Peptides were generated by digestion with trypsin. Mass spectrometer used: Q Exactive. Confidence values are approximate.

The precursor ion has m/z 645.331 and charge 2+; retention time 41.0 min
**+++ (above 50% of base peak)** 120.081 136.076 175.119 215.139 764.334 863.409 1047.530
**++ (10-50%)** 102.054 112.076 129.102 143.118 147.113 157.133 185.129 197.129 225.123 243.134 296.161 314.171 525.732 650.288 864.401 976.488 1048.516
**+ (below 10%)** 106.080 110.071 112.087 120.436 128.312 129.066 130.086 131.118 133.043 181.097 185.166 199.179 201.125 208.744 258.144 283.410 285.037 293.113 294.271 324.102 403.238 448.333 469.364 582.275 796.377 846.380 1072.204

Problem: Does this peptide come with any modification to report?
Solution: Yes: carbamidomethylation on C8.

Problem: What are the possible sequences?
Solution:
* EIALVNSC[+57.0215]IDR (confident)

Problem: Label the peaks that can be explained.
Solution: 215.139 a2 | 764.334 y6 | 1047.530 y9 | 863.409 y7 | 175.119 y1 | 243.134 b2 | 314.171 b3 | 650.288 y5 | 296.161 b3-18 | 976.488 y8 | 185.129 internal IA | 102.054 a1 | 157.133 internal IA-28 | 225.123 b2-18 | 846.380 y7-17 | 133.043 immonium C(cam) | 112.087 immonium R-17

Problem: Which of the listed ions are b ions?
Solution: b2 and b3.